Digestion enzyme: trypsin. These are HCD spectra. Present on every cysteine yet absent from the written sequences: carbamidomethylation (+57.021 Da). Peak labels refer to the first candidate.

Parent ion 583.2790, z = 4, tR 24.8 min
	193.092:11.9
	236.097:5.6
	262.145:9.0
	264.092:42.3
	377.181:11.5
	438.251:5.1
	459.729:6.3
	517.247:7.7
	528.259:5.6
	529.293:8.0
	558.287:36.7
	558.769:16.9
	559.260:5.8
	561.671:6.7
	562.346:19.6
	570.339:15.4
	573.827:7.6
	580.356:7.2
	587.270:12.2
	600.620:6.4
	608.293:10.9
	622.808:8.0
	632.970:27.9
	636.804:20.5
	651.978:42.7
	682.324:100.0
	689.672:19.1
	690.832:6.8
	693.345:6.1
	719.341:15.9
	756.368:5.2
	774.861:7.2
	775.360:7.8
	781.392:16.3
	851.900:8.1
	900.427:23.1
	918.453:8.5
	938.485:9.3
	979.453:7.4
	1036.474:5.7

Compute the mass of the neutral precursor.
2329.087 Da, from (m/z − 1.00728) × 4.

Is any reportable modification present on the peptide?
Yes, it carries carbamylation on the N-terminus.

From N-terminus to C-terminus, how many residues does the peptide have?
It has 21 residues.

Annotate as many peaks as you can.
682.32 [y6], 781.39 [y7], 918.45 [y8], 459.73 [y8^2], 690.83 [y12^2], 719.34 [y13^2], 851.90 [y15^2], 900.43 [y16^2], 600.62 [y16^3], 632.97 [y17^3], 651.98 [y18^3], 689.67 [y19^3], 377.18 [b3], 775.36 [b14^2], 774.86 [y14-17^2], 517.25 [int(PPHQG)]

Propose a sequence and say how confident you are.
* [Carbamyl]-GYLGPPHQGPPMHHVPGHESR: 99%